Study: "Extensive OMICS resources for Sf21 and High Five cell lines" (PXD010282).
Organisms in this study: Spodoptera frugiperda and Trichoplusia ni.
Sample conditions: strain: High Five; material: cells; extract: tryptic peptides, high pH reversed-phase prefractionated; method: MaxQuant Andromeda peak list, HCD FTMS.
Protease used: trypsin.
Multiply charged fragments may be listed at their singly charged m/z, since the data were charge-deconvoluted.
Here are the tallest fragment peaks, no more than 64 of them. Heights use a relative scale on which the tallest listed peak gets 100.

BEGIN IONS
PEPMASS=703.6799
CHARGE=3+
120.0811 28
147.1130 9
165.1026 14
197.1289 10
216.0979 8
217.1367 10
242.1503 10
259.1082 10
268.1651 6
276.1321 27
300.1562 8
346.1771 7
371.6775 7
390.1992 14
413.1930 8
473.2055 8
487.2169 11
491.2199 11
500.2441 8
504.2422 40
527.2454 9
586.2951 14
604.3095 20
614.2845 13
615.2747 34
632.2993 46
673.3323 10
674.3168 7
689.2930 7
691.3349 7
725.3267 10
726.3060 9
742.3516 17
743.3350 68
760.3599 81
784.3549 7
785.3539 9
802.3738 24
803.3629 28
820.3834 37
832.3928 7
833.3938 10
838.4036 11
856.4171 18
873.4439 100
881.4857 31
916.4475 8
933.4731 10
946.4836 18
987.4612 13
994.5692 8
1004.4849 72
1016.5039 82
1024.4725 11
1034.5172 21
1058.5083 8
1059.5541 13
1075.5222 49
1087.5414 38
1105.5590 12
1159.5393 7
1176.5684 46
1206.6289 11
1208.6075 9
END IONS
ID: FQNTLSEITAMLQQNNEK - very strong, 99%
PTMs: none
Elemental formula: C89H145N25O32S
Calculated mass: 2108.0208 Da
Mass error: -1.4 ppm
Matched intensity: 79%
Cleavages seen: 12 of 17
Species: Trichoplusia ni
Residues the ladder does not order: F1-Q2, N3-L5, S6-E7, N16-E17
Peak labels: 120.0811: Imm-F; 147.1130: y1+; 216.0979: int(NT); 242.1503: int(LQ); 259.1082: b2-NH3+; 276.1321: b2+; 371.6775: y6-H2O++; 390.1992: y3+; 487.2169: y4-NH3+; 504.2422: y4+; 586.2951: b5-H2O+; 604.3095: b5+; 614.2845: y5-H2O+; 615.2747: y5-NH3+; 632.2993: y5+; 673.3323: b6-H2O+; 674.3168: b6-NH3+; 742.3516: y6-H2O+; 743.3350: y6-NH3+; 760.3599: y6+; 802.3738: b7-H2O+; 803.3629: b7-NH3+; 820.3834: b7+; 856.4171: y7-NH3+; 873.4439: y7+; 916.4475: b8-NH3+; 933.4731: b8+; 987.4612: y8-NH3+; 1004.4849: y8+; 1016.5039: b9-H2O+; 1034.5172: b9+; 1075.5222: y9+; 1087.5414: b10-H2O+; 1105.5590: b10+; 1159.5393: y10-NH3+; 1176.5684: y10+